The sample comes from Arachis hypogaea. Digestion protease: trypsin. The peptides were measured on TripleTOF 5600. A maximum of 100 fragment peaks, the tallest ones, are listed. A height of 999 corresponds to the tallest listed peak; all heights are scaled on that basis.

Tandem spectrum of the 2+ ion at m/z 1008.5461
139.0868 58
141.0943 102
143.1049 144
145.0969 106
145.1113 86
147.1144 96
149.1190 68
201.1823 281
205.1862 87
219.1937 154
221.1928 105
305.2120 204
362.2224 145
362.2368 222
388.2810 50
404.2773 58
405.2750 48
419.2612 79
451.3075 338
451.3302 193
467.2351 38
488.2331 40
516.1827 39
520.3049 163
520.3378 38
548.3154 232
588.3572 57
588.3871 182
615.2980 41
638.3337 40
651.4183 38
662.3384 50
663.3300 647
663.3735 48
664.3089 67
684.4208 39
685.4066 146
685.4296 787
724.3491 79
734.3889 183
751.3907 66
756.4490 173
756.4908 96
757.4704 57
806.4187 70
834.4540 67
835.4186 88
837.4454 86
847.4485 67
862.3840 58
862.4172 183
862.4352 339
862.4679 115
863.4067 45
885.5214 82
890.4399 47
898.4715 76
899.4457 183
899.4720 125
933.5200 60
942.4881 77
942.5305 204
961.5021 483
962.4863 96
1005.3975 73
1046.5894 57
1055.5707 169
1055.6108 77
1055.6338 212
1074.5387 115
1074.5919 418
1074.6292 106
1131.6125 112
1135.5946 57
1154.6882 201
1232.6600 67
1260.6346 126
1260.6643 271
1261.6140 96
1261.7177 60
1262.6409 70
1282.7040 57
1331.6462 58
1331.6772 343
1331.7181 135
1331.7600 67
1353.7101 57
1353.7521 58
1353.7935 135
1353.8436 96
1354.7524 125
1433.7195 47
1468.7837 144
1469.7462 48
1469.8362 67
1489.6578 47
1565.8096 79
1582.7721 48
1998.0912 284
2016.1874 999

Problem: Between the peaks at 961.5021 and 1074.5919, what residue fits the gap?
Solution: Difference 113.0898, in line with leucine or isoleucine (L/I) (residue mass 113.0841).

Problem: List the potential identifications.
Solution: [iTRAQ8plex]-GWDAQVLGEAPHK[iTRAQ8plex] (99%)

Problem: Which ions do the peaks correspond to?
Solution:
| m/z | ion |
|---|---|
| 451.31 | y(1)+ |
| 588.39 | y(2)+ |
| 685.43 | y(3)+ |
| 756.45 | y(4)+ |
| 885.52 | y(5)+ |
| 942.53 | y(6)+ |
| 1055.61 | y(7)+ |
| 1154.69 | y(8)+ |
| 1282.70 | y(9)+ |
| 1353.79 | y(10)+ |
| 1468.78 | y(11)+ |
| 362.24 | b(1)+ |
| 548.32 | b(2)+ |
| 663.33 | b(3)+ |
| 734.39 | b(4)+ |
| 862.44 | b(5)+ |
| 961.50 | b(6)+ |
| 1074.59 | b(7)+ |
| 1131.61 | b(8)+ |
| 1260.66 | b(9)+ |
| 1331.68 | b(10)+ |
| 1565.81 | b(12)+ |
| 520.30 | a(2)+ |
| 933.52 | a(6)+ |
| 1046.59 | a(7)+ |
| 1232.66 | a(9)+ |
| 305.21 | whole tag |

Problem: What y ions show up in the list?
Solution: y1, y2, y3, y4, y5, y6, y7, y8, y9, y10 and y11.

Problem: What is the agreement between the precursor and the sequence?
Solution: Taking 1008.5598 as the calculated m/z, the error equals -13.6 ppm.

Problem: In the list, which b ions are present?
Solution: b1, b2, b3, b4, b5, b6, b7, b8, b9, b10 and b12.

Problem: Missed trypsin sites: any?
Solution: It has none.